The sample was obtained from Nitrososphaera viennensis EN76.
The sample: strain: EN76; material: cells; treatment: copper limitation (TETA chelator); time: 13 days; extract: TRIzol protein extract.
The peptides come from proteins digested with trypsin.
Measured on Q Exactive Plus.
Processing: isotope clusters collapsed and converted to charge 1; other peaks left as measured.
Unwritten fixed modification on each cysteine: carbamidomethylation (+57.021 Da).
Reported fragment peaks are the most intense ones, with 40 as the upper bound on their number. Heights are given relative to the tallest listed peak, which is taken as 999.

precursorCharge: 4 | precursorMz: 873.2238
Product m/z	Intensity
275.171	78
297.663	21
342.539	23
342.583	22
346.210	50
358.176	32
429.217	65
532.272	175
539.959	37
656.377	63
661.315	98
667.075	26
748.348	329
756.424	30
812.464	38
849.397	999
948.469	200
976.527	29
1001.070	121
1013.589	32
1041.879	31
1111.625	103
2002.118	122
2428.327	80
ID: VITEELAKQVLTEYGVKVPPYALVTSEADAAGK
Assignment confidence: 0.90
Intensity explained: 81%
Protein's organism: Nitrososphaera viennensis
Fragment assignments: 275.171 = y3+ | 346.210 = y4+ | 358.176 = internal PPY | 429.217 = internal PPYA | 532.272 = y6+ | 661.315 = y7+ | 748.348 = y8+ | 756.424 = b7+ | 849.397 = y9+ | 948.469 = y10+ | 1001.070 = b18++ | 1111.625 = b10+